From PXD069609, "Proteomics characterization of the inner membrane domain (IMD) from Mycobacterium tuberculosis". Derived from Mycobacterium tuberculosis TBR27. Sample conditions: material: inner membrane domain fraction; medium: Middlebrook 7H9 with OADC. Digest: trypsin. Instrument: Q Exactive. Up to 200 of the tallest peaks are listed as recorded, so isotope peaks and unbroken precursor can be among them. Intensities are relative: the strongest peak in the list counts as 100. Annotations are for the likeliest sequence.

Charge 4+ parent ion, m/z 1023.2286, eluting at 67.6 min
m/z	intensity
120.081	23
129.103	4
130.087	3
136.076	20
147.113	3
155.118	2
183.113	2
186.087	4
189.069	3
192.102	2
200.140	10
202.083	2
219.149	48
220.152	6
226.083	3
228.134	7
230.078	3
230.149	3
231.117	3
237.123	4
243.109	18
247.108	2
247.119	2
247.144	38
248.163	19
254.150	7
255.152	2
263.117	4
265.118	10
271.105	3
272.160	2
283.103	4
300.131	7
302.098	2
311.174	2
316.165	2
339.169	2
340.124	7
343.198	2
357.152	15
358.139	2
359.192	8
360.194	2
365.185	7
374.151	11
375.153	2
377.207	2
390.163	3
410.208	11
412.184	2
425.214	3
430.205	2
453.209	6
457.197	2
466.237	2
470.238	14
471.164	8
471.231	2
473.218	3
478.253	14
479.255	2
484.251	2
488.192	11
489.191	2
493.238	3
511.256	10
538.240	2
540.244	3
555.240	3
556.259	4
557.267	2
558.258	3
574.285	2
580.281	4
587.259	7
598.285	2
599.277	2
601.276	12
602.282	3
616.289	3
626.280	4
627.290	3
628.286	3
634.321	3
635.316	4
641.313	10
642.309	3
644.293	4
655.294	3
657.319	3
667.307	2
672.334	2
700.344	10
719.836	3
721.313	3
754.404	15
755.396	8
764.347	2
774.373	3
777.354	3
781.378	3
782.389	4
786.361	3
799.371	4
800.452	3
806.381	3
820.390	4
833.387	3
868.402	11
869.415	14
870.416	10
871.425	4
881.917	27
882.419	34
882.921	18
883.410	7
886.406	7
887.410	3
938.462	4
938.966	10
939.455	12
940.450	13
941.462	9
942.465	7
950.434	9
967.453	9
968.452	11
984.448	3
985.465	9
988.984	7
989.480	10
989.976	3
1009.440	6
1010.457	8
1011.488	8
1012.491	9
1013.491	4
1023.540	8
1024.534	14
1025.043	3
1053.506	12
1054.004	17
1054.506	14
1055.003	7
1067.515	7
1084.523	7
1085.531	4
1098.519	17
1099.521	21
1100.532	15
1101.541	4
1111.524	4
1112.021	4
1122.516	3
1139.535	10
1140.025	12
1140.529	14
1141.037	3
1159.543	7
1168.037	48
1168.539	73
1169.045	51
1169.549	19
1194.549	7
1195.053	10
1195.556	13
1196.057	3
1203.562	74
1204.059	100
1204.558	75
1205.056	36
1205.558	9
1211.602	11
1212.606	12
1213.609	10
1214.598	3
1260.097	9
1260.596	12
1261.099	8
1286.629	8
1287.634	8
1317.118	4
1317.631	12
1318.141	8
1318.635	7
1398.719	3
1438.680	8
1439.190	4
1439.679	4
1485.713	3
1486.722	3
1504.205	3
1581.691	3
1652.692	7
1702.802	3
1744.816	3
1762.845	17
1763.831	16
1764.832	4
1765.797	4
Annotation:
* 147.113 = y1+ +K
* 248.163 = y2+ +T
* 377.207 = y3+ +E
* 478.253 = y4+ +T
* 641.313 = y5+ +Y
* 754.404 = y6+ +L
* 869.415 = y7+ +D
* 1286.629 = y10+ +RFN
* 833.387 = y13++ +YTD
* 1762.845 = y14+ +P
* 881.917 = y14++
* 938.462 = y15++ +L
* 988.984 = y16++ +T
* 1053.506 = y17++ +E
* 1139.535 = y19++ +GD
* 1168.037 = y20++ +G
* 1203.562 = y21++ +A
* 1260.097 = y22++ +I
* 1317.118 = y23++ +N
* 247.144 = b2+ +FV
* 410.208 = b3+ +Y
* 511.256 = b4+ +T
* 598.285 = b5+ +S
* 799.371 = b7+ +SN
* 886.406 = b8+ +S
* 985.465 = b9+ +V
* 1084.523 = b10+ +V
* 129.103 = y1-H2O+
* 130.087 = y1-NH3+
* 230.149 = y2-H2O+
* 359.192 = y3-H2O+
* 231.117 = y4-NH3++
* 635.316 = y10-NH3++
* 1485.713 = y12-NH3+
* 1744.816 = y14-H2O+
* 1159.543 = y20-NH3++
* 1194.549 = y21-H2O++
* 493.238 = b4-H2O+
* 580.281 = b5-H2O+
* 667.307 = b6-H2O+
* 868.402 = b8-H2O+
* 967.453 = b9-H2O+
* 968.452 = b9-NH3+
* 1067.515 = b10-NH3+
* 219.149 = a2+
* 186.087 = internal GQ
* 189.069 = internal MG
* 200.140 = internal NI-CO
* 202.083 = internal SN
* 228.134 = internal NI
* 230.078 = internal ND
* 237.123 = internal YT-CO
* 243.109 = internal QN
* 247.108 = internal YT-H2O
* 265.118 = internal YT
* 300.131 = internal GQN
* 302.098 = internal GDE
* 357.152 = internal GGQN
* 374.151 = internal MGGQ
* 390.163 = internal TSSN
* 120.081 = Imm-F
* 136.076 = Imm-Y
* 220.152 = a2+ isotope
* 360.194 = y3-H2O+ isotope
* 375.153 = internal MGGQ isotope
* 479.255 = y4+ isotope
* 642.309 = y5+ isotope
* 755.396 = y6+ isotope
* 870.416 = y7+ isotope
* 871.425 = y7+ 2nd isotope
* 882.419 = y14++ isotope
* 882.921 = y14++ 2nd isotope
* 883.410 = y14++ 3rd isotope
* 887.410 = b8+ isotope
* 989.480 = y16++ isotope
* 989.976 = y16++ 2nd isotope
* 1054.004 = y17++ isotope
* 1054.506 = y17++ 2nd isotope
* 1055.003 = y17++ 3rd isotope
* 1085.531 = b10+ isotope
* 1140.025 = y19++ isotope
* 1140.529 = y19++ 2nd isotope
* 1141.037 = y19++ 3rd isotope
* 1168.539 = y20++ isotope
* 1169.045 = y20++ 2nd isotope
* 1169.549 = y20++ 3rd isotope
* 1195.053 = y21-H2O++ isotope
* 1195.556 = y21-H2O++ 2nd isotope
* 1196.057 = y21-H2O++ 3rd isotope
* 1204.059 = y21++ isotope
* 1204.558 = y21++ 2nd isotope
* 1205.056 = y21++ 3rd isotope
* 1260.596 = y22++ isotope
* 1261.099 = y22++ 2nd isotope
* 1287.634 = y10+ isotope
* 1486.722 = y12-NH3+ isotope
* 1763.831 = y14+ isotope
* 1764.832 = y14+ 2nd isotope
Best hit: FVYTSSNSVVMGGQNIAGGDETLPYTDRFNDLYTETK
Estimated confidence: almost certain
Next best: none close
Calculated mass: 4088.8950 Da
Precursor mass error: -2.4 ppm
Matched intensity: 71%
Backbone bonds with an ion: 26 of 36
Measured neutral mass: 4088.885 Da